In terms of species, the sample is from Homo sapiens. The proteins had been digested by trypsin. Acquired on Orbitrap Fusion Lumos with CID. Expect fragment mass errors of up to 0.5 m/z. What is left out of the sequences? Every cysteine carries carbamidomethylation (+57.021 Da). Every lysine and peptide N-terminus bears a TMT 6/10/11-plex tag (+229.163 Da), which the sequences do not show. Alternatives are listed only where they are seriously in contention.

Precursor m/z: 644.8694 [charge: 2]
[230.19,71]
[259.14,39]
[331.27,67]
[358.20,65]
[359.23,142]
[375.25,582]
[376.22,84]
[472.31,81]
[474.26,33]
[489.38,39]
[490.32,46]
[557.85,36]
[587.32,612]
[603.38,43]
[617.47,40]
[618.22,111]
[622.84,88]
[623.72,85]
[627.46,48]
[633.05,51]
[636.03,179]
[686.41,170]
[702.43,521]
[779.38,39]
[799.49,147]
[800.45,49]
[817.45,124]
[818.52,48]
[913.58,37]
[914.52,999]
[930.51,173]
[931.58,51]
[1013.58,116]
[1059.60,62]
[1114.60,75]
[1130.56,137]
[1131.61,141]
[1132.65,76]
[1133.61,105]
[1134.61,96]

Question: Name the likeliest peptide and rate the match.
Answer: EIDVIDVTR
P(correct): 99%

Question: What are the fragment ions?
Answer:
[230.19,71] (?)
[259.14,39] (y2-NH3)
[331.27,67] (a1)
[358.20,65] (y3-NH3)
[359.23,142] (b1)
[375.25,582] (y3)
[376.22,84] (y3 isotope)
[472.31,81] (b2)
[474.26,33] (?)
[489.38,39] (?)
[490.32,46] (y4)
[557.85,36] (?)
[587.32,612] (b3)
[603.38,43] (y5)
[617.47,40] (?)
[618.22,111] (?)
[622.84,88] (?)
[623.72,85] (?)
[627.46,48] (?)
[633.05,51] (?)
[636.03,179] (precursor-H2O++)
[686.41,170] (b4)
[702.43,521] (y6)
[779.38,39] (?)
[799.49,147] (b5)
[800.45,49] (?)
[817.45,124] (y7)
[818.52,48] (y7 isotope)
[913.58,37] (y8-NH3)
[914.52,999] (b6)
[930.51,173] (y8)
[931.58,51] (y8 isotope)
[1013.58,116] (b7)
[1059.60,62] (?)
[1114.60,75] (b8)
[1130.56,137] (?)
[1131.61,141] (?)
[1132.65,76] (?)
[1133.61,105] (?)
[1134.61,96] (?)

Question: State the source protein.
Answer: Histone lysine demethylase PHF8 (PHF8, Q9UPP1), residues 192 to 200.